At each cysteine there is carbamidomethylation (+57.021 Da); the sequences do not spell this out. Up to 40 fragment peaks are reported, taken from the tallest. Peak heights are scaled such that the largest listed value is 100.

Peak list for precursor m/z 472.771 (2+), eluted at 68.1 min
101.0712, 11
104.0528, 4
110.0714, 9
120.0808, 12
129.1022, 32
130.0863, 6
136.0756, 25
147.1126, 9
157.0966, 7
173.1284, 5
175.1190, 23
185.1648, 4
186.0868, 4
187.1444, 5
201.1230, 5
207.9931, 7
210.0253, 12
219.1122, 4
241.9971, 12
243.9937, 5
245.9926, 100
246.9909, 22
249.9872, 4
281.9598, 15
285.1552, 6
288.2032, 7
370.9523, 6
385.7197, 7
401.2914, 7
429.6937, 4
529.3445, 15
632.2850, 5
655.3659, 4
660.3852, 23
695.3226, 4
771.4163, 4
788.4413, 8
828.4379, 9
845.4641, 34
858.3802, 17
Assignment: VGQMQLLR (confidence 0.99)
Chemical formula: C40H73N13O11S
Calculated monoisotopic mass: 943.5273 Da
Cleavages seen: 7 of 7
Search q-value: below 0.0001
Measured neutral mass: 943.527 Da
Interpreted peaks:
101.07 → immonium Q
104.05 → immonium M
129.10 → a(2)
157.10 → b(2)
175.12 → y(1)
285.16 → b(3)
288.20 → y(2)
401.29 → y(3)
529.34 → y(4)
660.39 → y(5)
771.42 → y(6)-17
788.44 → y(6)
828.44 → y(7)-17
845.46 → y(7)

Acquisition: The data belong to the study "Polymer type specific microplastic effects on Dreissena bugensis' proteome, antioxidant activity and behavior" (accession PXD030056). The sample comes from Dreissena rostriformis bugensis. Conditions of this sample: material: digestive gland. The digesting enzyme was trypsin. Analysis was carried out on Q Exactive HF-X.